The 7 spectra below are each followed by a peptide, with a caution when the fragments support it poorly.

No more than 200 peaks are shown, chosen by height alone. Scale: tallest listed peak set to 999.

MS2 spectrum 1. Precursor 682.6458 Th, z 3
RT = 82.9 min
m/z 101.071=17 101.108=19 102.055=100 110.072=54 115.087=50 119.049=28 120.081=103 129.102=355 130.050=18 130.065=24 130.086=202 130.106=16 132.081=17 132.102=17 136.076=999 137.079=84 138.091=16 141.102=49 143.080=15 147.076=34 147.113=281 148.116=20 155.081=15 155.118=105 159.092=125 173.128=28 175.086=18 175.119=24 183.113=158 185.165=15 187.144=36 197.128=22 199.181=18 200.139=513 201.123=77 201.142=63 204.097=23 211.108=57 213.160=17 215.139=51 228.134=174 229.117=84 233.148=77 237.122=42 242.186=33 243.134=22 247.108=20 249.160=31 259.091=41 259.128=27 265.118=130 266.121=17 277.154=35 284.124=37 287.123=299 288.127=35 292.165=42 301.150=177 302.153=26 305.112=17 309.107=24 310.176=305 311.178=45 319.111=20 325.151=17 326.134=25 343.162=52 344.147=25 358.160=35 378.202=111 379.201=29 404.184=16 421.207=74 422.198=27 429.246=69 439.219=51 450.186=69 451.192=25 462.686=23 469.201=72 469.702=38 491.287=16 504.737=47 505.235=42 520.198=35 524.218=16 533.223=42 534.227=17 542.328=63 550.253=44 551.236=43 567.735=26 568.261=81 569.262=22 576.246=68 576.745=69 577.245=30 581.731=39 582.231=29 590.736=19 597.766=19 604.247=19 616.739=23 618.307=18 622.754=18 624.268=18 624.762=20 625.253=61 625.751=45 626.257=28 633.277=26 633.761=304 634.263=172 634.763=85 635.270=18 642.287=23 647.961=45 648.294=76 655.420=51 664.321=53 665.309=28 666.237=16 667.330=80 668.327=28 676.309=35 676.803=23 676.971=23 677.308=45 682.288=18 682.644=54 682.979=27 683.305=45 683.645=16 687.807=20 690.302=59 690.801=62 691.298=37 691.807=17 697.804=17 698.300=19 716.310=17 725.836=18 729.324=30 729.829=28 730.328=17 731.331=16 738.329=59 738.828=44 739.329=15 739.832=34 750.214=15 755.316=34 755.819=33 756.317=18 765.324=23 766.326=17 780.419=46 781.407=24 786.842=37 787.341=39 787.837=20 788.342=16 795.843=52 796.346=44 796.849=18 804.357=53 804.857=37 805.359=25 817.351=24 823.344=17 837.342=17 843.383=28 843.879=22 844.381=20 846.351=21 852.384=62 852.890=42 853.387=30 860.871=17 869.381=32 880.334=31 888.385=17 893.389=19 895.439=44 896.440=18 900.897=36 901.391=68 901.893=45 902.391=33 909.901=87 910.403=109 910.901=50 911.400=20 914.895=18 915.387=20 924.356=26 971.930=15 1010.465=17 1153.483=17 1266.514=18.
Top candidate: NLDLDTLNVDDIVEEYK and a calcium ion in place of two protons (+37.947 Da), position not fixed by the fragments
How sure: very likely, 90%
Precursor neutral mass: 2044.916 Da
Ion assignments:
  147.113 y1
  310.176 y2
  439.219 y3
  568.261 y4
  667.330 y5
  780.419 y6
  895.439 y7
  1010.465 y8
  795.843 y13(2+)
  852.384 y14(2+)
  909.901 y15(2+)
  228.134 b2
  343.162 b3
  823.344 b7
  1266.514 b11
  129.102 y1-H2O
  130.086 y1-NH3
  292.165 y2-H2O
  147.076 y2-NH3(2+)
  421.207 y3-H2O
  550.253 y4-H2O
  551.236 y4-NH3
  786.842 y13-H2O(2+)
  843.383 y14-H2O(2+)
  900.897 y15-H2O(2+)
  901.391 y15-NH3(2+)
  211.108 b2-NH3
  325.151 b3-H2O
  326.134 b3-NH3
  200.139 a2
  676.971 precursor-NH3(3+)
  682.644 precursor(3+)
  185.165 internal-IV-CO
  187.144 internal-TL-CO
  197.128 internal-TL-H2O
  201.123 internal-LD-CO
  213.160 internal-IV
  215.139 internal-TL
  229.117 internal-LD
  259.091 internal-EE
  344.147 internal-DDI
  358.160 internal-VEE
  101.108 imm(K)
  102.055 imm(E)
  136.076 imm(Y)
  137.079 imm(Y) isotope
  148.116 y1 isotope
  201.142 a2 isotope
  311.178 y2 isotope
  569.262 y4 isotope
  668.327 y5 isotope
  677.308 precursor-NH3(3+) isotope
  682.979 precursor(3+) isotope
  787.341 y13-H2O(2+) isotope
  787.837 y13-H2O(2+) 2nd isotope
  788.342 y13-H2O(2+) 3rd isotope
  796.346 y13(2+) isotope
  796.849 y13(2+) 2nd isotope
  843.879 y14-H2O(2+) isotope
  844.381 y14-H2O(2+) 2nd isotope
  852.890 y14(2+) isotope
  853.387 y14(2+) 2nd isotope
  896.440 y7 isotope
  901.893 y15-NH3(2+) isotope
  902.391 y15-NH3(2+) 2nd isotope
  910.403 y15(2+) isotope
  910.901 y15(2+) 2nd isotope
  911.400 y15(2+) 3rd isotope

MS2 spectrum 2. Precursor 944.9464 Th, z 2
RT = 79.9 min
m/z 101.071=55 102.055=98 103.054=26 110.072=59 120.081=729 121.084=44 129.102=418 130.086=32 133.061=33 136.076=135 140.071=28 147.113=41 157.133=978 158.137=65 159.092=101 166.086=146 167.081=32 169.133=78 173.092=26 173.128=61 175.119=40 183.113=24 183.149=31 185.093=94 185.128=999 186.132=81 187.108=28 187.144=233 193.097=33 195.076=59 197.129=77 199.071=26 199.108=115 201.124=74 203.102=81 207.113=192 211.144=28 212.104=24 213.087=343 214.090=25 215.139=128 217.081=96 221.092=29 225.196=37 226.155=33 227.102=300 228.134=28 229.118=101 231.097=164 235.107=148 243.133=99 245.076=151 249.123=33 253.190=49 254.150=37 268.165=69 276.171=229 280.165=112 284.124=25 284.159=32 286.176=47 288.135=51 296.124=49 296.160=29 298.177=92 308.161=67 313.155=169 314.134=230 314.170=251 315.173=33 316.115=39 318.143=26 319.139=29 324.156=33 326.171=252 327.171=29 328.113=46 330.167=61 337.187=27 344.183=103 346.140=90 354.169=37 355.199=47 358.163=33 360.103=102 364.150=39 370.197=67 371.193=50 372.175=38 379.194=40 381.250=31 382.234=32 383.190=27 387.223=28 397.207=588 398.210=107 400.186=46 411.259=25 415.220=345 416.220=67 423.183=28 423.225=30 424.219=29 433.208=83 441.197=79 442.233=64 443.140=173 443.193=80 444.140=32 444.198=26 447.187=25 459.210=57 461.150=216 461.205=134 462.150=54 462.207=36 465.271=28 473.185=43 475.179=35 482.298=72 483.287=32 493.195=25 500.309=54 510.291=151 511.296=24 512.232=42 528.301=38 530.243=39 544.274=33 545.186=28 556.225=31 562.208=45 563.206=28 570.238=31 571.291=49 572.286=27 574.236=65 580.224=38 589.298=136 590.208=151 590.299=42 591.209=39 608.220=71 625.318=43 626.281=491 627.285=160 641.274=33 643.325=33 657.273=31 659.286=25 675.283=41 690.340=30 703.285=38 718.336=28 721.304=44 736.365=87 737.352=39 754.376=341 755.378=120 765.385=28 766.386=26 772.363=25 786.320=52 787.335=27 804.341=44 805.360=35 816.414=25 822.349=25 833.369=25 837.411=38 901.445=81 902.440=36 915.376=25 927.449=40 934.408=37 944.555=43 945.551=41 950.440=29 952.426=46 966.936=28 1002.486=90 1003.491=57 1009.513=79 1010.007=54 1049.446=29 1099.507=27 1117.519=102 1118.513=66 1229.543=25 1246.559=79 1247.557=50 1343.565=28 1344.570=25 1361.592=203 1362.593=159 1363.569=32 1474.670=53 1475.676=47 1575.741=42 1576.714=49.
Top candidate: ALETIDEDTFKPESFF
How sure: near certain, 99%
Theoretical neutral mass: 1887.8778 Da | Precursor mass error: +0.2 ppm | Precursor neutral mass: 1887.878 Da
Ion assignments:
  166.086 y1
  313.155 y2
  400.186 y3
  626.281 y5
  754.376 y6
  901.445 y7
  1002.486 y8
  1117.519 y9
  1246.559 y10
  1361.592 y11
  1474.670 y12
  185.128 b2
  314.170 b3
  415.220 b4
  528.301 b5
  643.325 b6
  736.365 y6-H2O
  737.352 y6-NH3
  1099.507 y9-H2O
  1229.543 y10-NH3
  296.160 b3-H2O
  397.207 b4-H2O
  510.291 b5-H2O
  625.318 b6-H2O
  157.133 a2
  286.176 a3
  387.223 a4
  500.309 a5
  187.144 internal-TI-CO
  197.129 internal-TI-H2O
  199.071 internal-DT-H2O
  199.108 internal-PE-CO
  201.124 internal-ID-CO
  203.102 internal-ET-CO
  207.113 internal-SF-CO
  213.087 internal-ET-H2O
  215.139 internal-TI
  217.081 internal-DT
  226.155 internal-KP
  227.102 internal-PE
  229.118 internal-ID
  231.097 internal-ET
  235.107 internal-SF
  243.133 internal-LE
  245.076 internal-DE
  249.123 internal-TF
  276.171 internal-FK
  296.124 internal-PES-H2O
  314.134 internal-PES
  326.171 internal-LET-H2O
  330.167 internal-TID
  337.187 internal-KPE-H2O
  344.183 internal-LET
  346.140 internal-DTF-H2O
  355.199 internal-KPE
  358.163 internal-IDE
  360.103 internal-DED
  364.150 internal-DTF
  442.233 internal-KPES
  459.210 internal-ETID
  461.150 internal-DEDT
  461.205 internal-PESF
  473.185 internal-IDED
  493.195 internal-EDTF
  102.055 imm(E)
  120.081 imm(F)
  121.084 imm(F) isotope
  158.137 a2 isotope
  186.132 b2 isotope
  214.090 internal-ET-H2O isotope
  315.173 b3 isotope
  327.171 internal-LET-H2O isotope
  398.210 b4-H2O isotope
  416.220 b4 isotope
  462.150 internal-DEDT isotope
  462.207 internal-PESF isotope
  511.296 b5-H2O isotope
  627.285 y5 isotope
  755.378 y6 isotope
  902.440 y7 isotope
  1003.491 y8 isotope
  1118.513 y9 isotope
  1247.557 y10 isotope
  1362.593 y11 isotope
  1475.676 y12 isotope

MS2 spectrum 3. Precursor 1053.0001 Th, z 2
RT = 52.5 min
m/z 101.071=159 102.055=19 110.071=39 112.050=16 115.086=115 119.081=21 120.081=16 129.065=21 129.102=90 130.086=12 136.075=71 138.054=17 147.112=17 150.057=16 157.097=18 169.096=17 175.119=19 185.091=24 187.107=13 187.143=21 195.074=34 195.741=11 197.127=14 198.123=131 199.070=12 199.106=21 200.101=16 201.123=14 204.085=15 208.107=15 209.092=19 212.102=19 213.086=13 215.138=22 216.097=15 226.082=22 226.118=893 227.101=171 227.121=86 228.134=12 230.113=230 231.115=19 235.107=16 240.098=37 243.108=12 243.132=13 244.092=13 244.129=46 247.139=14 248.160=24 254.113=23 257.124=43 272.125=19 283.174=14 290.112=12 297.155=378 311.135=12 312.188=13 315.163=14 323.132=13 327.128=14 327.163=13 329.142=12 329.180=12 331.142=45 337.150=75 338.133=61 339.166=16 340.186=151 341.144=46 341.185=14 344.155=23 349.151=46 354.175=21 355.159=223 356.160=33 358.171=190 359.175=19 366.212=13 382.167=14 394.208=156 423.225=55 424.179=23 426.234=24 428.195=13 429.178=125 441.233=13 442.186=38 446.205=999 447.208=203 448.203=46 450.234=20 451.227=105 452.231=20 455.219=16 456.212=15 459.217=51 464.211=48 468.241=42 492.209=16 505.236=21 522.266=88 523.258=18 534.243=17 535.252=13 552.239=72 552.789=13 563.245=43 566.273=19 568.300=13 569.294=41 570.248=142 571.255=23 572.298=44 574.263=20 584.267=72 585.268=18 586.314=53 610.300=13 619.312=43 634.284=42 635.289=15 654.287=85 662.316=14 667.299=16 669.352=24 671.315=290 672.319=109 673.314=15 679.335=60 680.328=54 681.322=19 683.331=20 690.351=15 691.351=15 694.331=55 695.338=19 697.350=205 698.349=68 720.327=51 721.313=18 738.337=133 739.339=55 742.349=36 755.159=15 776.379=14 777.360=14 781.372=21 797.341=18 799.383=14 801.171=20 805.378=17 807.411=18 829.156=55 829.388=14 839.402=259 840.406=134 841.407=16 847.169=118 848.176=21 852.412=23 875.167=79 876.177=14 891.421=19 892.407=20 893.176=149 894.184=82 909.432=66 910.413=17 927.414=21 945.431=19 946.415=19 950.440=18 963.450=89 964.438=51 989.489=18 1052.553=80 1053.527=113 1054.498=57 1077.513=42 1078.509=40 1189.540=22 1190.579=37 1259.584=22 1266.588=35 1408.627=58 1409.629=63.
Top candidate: TQQPELPEQSQPAPQPQAM
How sure: near certain, 99%
Theoretical neutral mass: 2103.9895 Da | Precursor mass error: -1.8 ppm | Precursor neutral mass: 2103.986 Da
Ion assignments:
  150.057 y1
  349.151 y3
  446.205 y4
  574.263 y5
  671.315 y6
  742.349 y7
  839.402 y8
  1408.627 y13
  230.113 b2
  358.171 b3
  455.219 b4
  584.267 b5
  697.350 b6
  1266.588 b11
  331.142 y3-H2O
  428.195 y4-H2O
  429.178 y4-NH3
  654.287 y6-NH3
  950.440 y9-NH3
  212.102 b2-H2O
  213.086 b2-NH3
  341.144 b3-NH3
  679.335 b6-H2O
  680.328 b6-NH3
  776.379 b7-H2O
  669.352 a6
  297.155 internal-QPA
  337.150 internal-QPE-H2O
  340.186 internal-PEL
  344.155 internal-QSQ
  354.175 internal-QQP
  355.159 internal-QPE
  394.208 internal-QPAP
  451.227 internal-PQPQ
  468.241 internal-QPEL
  522.266 internal-PQPQA
  570.248 internal-PEQSQ
  667.299 internal-PEQSQP
  101.071 imm(Q)
  102.055 imm(E)
  231.115 b2 isotope
  356.160 internal-QPE isotope
  359.175 b3 isotope
  447.208 y4 isotope
  452.231 internal-PQPQ isotope
  571.255 internal-PEQSQ isotope
  585.268 b5 isotope
  672.319 y6 isotope
  698.349 b6 isotope
  840.406 y8 isotope
  841.407 y8 2nd isotope
  1409.629 y13 isotope

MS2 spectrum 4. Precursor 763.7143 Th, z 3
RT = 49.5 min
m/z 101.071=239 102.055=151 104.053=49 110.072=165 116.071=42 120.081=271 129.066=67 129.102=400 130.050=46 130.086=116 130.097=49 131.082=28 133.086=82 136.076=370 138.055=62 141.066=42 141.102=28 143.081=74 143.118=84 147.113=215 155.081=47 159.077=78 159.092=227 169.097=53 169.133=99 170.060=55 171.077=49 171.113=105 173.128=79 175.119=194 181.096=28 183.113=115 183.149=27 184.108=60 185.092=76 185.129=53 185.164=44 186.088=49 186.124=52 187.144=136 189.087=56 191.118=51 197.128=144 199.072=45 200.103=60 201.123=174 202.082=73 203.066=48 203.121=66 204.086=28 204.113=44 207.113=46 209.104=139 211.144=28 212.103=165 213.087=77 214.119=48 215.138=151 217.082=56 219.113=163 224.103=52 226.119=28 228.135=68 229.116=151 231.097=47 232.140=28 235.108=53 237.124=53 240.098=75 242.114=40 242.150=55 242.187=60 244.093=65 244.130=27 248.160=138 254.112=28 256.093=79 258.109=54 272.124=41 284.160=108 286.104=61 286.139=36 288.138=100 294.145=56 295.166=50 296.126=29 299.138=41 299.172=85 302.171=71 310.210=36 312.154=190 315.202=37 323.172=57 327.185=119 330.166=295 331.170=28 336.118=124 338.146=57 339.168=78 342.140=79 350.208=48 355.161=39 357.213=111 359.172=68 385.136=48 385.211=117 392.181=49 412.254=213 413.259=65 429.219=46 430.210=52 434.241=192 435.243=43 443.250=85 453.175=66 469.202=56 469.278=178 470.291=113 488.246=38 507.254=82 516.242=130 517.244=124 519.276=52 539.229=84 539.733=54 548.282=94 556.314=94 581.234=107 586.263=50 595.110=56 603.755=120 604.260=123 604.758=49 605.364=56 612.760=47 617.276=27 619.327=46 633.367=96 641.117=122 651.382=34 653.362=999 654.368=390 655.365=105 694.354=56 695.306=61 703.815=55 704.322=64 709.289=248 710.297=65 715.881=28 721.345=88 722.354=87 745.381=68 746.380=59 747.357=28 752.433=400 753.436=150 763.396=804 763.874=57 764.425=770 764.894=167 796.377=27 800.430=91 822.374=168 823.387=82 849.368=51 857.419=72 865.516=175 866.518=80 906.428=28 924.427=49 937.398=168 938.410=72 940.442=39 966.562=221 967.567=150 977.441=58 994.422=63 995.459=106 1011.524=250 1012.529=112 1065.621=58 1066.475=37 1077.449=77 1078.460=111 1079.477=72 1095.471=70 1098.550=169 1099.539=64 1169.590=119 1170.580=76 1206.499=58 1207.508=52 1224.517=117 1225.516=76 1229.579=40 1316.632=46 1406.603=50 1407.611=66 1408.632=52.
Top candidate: AHEDQQLN[+0.9840]GTEVTIVPSGPPAK
How sure: near certain, 99%
Theoretical neutral mass: 2288.1285 Da | Precursor mass error: -3.2 ppm | Precursor neutral mass: 2288.121 Da
Ion assignments:
  147.113 y1
  315.202 y3
  412.254 y4
  469.278 y5
  556.314 y6
  653.362 y7
  327.185 y7(2+)
  752.433 y8
  865.516 y9
  966.562 y10
  1065.621 y11
  694.354 y20(3+)
  209.104 b2
  338.146 b3
  453.175 b4
  581.234 b5
  709.289 b6
  822.374 b7
  937.398 b8
  469.202 b8(2+)
  994.422 b9
  1095.471 b10
  1224.517 b11
  612.760 b11(2+)
  129.102 y1-H2O
  130.086 y1-NH3
  201.123 y2-NH3
  1077.449 b10-H2O
  539.229 b10-H2O(2+)
  1206.499 b11-H2O
  603.755 b11-H2O(2+)
  1406.603 b13-H2O
  1407.611 b13-NH3
  703.815 b13-H2O(2+)
  224.103 internal-PSG-H2O
  242.114 internal-PSG
  284.160 internal-VPS
  286.139 internal-LN[+0.9840]G
  310.210 internal-IVP
  312.154 internal-TEV-H2O
  323.172 internal-GPPA
  330.166 internal-TEV
  339.168 internal-PSGP
  443.250 internal-EVTI
  507.254 internal-PSGPPA
  101.071 imm(Q)
  102.055 imm(E)
  110.072 imm(H)
  331.170 internal-TEV isotope
  413.259 y4 isotope
  539.733 b10-H2O(2+) isotope
  604.260 b11-H2O(2+) isotope
  604.758 b11-H2O(2+) 2nd isotope
  654.368 y7 isotope
  655.365 y7 2nd isotope
  704.322 b13-H2O(2+) isotope
  710.297 b6 isotope
  753.436 y8 isotope
  866.518 y9 isotope
  967.567 y10 isotope
  1207.508 b11-H2O isotope
  1225.516 b11 isotope

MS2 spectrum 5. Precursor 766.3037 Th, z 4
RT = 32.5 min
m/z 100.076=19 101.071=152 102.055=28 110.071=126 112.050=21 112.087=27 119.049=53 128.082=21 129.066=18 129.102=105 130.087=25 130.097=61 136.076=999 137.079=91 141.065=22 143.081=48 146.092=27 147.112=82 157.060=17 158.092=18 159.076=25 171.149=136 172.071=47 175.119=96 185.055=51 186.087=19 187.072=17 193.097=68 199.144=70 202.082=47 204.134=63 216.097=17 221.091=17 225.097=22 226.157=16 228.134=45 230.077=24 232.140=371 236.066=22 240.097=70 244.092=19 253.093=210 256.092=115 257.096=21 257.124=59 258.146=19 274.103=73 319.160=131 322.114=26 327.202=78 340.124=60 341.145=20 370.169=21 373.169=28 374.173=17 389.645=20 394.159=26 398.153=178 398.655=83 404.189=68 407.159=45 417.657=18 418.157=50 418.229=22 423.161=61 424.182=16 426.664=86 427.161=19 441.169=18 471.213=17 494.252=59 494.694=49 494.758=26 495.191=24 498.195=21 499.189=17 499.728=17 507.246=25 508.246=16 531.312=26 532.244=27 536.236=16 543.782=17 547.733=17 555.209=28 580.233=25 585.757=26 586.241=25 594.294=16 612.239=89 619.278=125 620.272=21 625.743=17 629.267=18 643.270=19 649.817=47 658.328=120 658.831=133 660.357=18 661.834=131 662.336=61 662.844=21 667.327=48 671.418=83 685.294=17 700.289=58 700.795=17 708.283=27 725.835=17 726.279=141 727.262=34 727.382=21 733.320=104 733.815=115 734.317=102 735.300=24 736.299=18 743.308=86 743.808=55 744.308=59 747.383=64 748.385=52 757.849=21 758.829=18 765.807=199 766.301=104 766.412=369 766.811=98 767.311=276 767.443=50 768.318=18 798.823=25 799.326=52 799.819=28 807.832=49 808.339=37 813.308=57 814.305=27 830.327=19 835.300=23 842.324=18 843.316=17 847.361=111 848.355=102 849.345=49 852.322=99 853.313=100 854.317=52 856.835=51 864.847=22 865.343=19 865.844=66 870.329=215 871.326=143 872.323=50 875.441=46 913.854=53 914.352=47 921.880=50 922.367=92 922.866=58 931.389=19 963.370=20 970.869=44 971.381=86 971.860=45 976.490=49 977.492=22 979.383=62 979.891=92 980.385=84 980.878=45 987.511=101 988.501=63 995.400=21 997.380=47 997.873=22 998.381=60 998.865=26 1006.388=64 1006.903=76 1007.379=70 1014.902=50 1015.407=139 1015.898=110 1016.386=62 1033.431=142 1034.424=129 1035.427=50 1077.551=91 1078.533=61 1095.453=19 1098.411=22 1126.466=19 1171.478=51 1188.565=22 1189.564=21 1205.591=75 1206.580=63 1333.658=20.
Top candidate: DHSTGGGNSGYADNN[+0.9840]ESNNHWNNSQGDGR
How sure: toss-up, 45%
Could also be: DHSTGGGNSGYADN[+0.9840]NESNNHWNNSQGDGR [long shot, 30%]; DHSTGGGNSGYADNNESNNHWNNSQGDGR at M+1 [long shot, 10%]; DHSTGGGNSGYADNNESNN[+0.9840]HWNNSQGDGR [long shot, 5%]
Precursor neutral mass: 3061.186 Da
Ion assignments, taking the likeliest candidate:
  175.119 y1
  232.140 y2
  404.189 y4
  532.244 y5
  619.278 y6
  733.320 y7
  847.361 y8
  424.182 y8(2+)
  1033.431 y9
  585.757 y10(2+)
  743.308 y13(2+)
  807.832 y14(2+)
  922.367 y16(2+)
  979.891 y17(2+)
  1015.407 y18(2+)
  253.093 b2
  340.124 b3
  441.169 b4
  221.091 b4(2+)
  498.195 b5
  555.209 b6
  612.239 b7
  726.279 b8
  813.308 b9
  407.159 b9(2+)
  870.329 b10
  963.370 b28(3+)
  158.092 y1-NH3
  830.327 y8-NH3
  798.823 y14-H2O(2+)
  799.326 y14-NH3(2+)
  856.835 y15-NH3(2+)
  913.854 y16-NH3(2+)
  970.869 y17-H2O(2+)
  971.381 y17-NH3(2+)
  322.114 b3-H2O
  423.161 b4-H2O
  398.153 b9-H2O(2+)
  852.322 b10-H2O
  853.313 b10-NH3
  426.664 b10-H2O(2+)
  225.097 a2
  766.301 precursor(4+)
  141.065 internal-TG-H2O
  159.076 internal-TG
  172.071 internal-GN
  186.087 internal-QG
  187.072 internal-AD
  202.082 internal-NS
  216.097 internal-SQ
  230.077 internal-DN
  101.071 imm(Q)
  102.055 imm(E)
  110.071 imm(H)
  112.087 imm(R-NH3)
  136.076 imm(Y)
  137.079 imm(Y) isotope
  398.655 b9-H2O(2+) isotope
  743.808 y13(2+) isotope
  744.308 y13(2+) 2nd isotope
  808.339 y14(2+) isotope
  814.305 b9 isotope
  854.317 b10-NH3 isotope
  871.326 b10 isotope
  872.323 b10 2nd isotope
  914.352 y16-NH3(2+) isotope
  922.866 y16(2+) isotope
  980.385 y17(2+) isotope
  980.878 y17(2+) 2nd isotope

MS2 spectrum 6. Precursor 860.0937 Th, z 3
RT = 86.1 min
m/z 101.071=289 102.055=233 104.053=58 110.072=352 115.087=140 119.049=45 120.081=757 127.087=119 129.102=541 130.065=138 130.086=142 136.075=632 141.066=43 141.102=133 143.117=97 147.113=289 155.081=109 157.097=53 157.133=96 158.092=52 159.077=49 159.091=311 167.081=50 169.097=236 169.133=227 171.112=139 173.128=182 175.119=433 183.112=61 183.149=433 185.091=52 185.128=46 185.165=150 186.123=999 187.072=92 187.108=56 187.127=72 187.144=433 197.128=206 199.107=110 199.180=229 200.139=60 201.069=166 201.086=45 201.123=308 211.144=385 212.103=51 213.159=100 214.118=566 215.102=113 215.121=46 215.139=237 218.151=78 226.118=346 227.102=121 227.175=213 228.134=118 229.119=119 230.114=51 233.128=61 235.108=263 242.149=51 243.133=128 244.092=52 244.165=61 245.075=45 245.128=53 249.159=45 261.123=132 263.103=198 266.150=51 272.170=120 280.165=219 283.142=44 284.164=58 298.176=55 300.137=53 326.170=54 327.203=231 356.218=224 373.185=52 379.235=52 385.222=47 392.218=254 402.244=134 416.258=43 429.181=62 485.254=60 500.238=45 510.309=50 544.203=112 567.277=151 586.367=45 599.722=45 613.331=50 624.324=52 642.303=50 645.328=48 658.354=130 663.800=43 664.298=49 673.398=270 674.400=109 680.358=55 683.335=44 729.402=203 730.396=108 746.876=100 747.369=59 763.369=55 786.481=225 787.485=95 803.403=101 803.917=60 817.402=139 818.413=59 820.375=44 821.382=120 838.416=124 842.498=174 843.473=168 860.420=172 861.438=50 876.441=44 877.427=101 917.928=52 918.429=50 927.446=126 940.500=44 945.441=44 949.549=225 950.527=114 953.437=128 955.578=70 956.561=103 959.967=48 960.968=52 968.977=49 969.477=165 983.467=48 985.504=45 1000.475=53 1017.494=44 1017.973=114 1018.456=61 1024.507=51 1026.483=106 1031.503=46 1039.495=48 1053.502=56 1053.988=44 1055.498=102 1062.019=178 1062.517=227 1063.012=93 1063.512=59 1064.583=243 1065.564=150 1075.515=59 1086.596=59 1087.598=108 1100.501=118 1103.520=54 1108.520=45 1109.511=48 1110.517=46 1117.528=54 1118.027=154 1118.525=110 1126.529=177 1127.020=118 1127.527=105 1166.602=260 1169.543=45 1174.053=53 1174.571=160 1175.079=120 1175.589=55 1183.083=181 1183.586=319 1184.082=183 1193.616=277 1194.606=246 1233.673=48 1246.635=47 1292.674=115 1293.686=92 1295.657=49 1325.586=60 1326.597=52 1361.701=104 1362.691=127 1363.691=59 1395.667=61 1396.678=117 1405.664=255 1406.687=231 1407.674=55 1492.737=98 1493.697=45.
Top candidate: unidentified
Precursor neutral mass: 2577.259 Da

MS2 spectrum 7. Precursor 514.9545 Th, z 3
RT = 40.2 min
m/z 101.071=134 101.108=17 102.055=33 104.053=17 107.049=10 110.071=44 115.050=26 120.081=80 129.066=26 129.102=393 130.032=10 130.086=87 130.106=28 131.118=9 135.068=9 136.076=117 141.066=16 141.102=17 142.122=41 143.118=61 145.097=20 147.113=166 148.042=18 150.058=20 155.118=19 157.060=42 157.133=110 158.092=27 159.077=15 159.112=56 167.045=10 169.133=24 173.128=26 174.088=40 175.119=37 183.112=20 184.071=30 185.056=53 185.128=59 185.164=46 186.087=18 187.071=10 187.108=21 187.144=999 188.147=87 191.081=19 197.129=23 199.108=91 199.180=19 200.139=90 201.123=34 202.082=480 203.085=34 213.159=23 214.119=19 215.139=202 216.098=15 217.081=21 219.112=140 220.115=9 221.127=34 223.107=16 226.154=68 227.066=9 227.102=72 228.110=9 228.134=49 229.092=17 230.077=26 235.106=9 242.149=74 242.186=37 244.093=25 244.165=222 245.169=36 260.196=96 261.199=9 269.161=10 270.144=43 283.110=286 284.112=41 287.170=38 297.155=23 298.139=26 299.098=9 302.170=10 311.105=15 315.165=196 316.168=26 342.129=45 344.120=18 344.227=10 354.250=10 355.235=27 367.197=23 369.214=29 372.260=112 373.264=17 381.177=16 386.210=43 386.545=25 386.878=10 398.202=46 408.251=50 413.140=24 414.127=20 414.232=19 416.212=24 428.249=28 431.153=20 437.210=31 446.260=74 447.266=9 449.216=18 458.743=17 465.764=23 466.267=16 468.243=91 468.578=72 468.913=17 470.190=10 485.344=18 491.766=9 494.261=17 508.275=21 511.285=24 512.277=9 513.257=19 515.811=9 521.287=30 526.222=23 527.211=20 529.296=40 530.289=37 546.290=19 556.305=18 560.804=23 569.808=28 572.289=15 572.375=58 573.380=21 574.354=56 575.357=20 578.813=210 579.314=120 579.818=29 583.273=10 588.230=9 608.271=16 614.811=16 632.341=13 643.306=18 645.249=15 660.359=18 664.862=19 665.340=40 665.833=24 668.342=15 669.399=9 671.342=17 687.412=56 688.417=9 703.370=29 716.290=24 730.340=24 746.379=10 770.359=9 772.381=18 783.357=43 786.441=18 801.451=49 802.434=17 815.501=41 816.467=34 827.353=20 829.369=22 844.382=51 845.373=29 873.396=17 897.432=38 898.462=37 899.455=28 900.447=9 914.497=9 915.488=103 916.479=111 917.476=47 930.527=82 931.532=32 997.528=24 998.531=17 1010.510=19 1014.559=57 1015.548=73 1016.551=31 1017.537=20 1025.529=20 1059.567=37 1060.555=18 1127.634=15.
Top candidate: TLSNIVNNN[+0.9840]SIKPK
How sure: very likely, 90%
Could also be: TLSNIVNN[+0.9840]NSIKPK [long shot, 5%]
Same sequence; the site is what is uncertain.
Theoretical neutral mass: 1541.8413 Da | Precursor mass error: +0.2 ppm | Precursor neutral mass: 1541.842 Da
Ion assignments, taking the likeliest candidate:
  147.113 y1
  244.165 y2
  372.260 y3
  485.344 y4
  572.375 y5
  801.451 y7
  915.488 y8
  1014.559 y9
  1127.634 y10
  664.862 y12(2+)
  215.139 b2
  302.170 b3
  416.212 b4
  529.296 b5
  129.102 y1-H2O
  130.086 y1-NH3
  226.154 y2-H2O
  354.250 y3-H2O
  355.235 y3-NH3
  898.462 y8-NH3
  997.528 y9-NH3
  197.129 b2-H2O
  398.202 b4-H2O
  511.285 b5-H2O
  187.144 a2
  297.155 internal-LSN-H2O
  315.165 internal-LSN
  344.120 internal-NNN[+0.9840]
  414.232 internal-SNIV
  428.249 internal-LSNI
  431.153 internal-NNN[+0.9840]S
  101.108 imm(K)
  130.106 y1-H2O isotope
  188.147 a2 isotope
  245.169 y2 isotope
  316.168 internal-LSN isotope
  373.264 y3 isotope
  573.380 y5 isotope
  998.531 y9-NH3 isotope

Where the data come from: Sample: Drosophila melanogaster. The proteins underwent trypsin digestion. Measured on Q Exactive (HCD).